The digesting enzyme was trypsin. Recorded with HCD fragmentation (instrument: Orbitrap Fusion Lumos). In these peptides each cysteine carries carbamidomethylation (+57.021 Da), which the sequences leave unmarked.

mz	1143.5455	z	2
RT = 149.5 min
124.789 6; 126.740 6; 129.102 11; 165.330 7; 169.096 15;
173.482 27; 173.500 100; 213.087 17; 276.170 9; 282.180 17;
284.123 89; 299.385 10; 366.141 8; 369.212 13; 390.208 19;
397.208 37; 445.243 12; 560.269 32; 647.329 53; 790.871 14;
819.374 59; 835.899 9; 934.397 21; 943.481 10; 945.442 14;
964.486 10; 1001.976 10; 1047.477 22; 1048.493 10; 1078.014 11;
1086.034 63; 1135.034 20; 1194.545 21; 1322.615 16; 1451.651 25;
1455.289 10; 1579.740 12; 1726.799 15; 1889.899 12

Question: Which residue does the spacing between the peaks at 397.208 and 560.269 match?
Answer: Delta = 163.061; match: tyrosine (Y) (residue mass 163.063).

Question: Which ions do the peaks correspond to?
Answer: y3 at 390.21, y5 at 647.33, y7 at 819.37, y8 at 934.40, y9 at 1047.48, y10 at 1194.55, y11 at 1322.62, y12 at 1451.65, y13 at 1579.74, y14 at 1726.80, y15 at 1889.90, y15++ at 945.44, y16++ at 1001.98, y18++ at 1086.03, b2 at 213.09, b3 at 284.12, b4 at 397.21, b5 at 560.27, b8 at 964.49, a4 at 369.21, precursor-NH3++ at 1135.03, int. PA at 169.10, int. FK at 276.17, int. PAI at 282.18, int. PAIY at 445.24

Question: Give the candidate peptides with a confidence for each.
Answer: DPAIYFKEQFLDGDAWTNR 99%

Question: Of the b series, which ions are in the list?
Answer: b2, b3, b4, b5 and b8.